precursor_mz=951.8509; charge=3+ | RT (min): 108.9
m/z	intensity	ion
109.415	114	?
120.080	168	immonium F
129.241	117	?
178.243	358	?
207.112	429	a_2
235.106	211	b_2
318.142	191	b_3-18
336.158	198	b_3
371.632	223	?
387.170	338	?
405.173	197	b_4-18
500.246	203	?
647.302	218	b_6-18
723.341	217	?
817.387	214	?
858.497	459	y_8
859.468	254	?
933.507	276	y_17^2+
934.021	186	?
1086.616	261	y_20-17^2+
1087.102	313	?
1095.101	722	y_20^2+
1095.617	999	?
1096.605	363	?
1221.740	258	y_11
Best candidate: SFTSLEPLLNSSLQDLHIGVLNIQSK
Match probability: 0.60
Alternatives: n/a
Measured neutral mass: 2852.531 Da

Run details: Peptides were produced with trypsin as the protease. Fragmentation | HCD.